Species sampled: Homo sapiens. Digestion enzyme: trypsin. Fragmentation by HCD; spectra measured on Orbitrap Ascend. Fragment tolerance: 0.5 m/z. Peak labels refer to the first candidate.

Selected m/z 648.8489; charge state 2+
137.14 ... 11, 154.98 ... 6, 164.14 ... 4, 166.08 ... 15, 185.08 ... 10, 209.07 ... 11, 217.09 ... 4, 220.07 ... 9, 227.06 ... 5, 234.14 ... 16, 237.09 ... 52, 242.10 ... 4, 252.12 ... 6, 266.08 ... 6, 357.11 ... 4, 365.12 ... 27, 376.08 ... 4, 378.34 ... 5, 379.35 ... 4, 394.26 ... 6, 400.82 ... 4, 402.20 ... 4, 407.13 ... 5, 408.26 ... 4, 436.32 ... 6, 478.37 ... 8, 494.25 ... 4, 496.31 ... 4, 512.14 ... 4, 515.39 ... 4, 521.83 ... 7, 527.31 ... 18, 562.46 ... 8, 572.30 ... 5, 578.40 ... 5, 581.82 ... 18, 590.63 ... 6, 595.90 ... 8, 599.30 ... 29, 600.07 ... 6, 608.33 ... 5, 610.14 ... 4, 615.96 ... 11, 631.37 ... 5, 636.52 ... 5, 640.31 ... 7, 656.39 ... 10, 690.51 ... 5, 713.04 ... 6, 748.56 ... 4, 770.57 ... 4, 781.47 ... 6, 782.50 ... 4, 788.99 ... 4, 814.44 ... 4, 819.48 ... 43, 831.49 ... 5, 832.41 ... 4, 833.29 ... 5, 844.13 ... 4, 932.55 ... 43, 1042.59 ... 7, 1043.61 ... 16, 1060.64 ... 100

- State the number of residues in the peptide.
  Residues: 10.

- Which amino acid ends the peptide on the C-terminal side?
  R, arginine.

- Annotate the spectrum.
  y8 1060.64
b2 237.09
y6 819.48
y7 932.55
y9++ 599.30
b3 365.12
y4 527.31
y8-NH3 1043.61
a2 209.07
y1 185.08
y5 656.39
b4 478.37
y8-H2O 1042.59
b6 770.57

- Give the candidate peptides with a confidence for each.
  VHQLYETIQR(+10)
Assignment confidence: near certain, 99%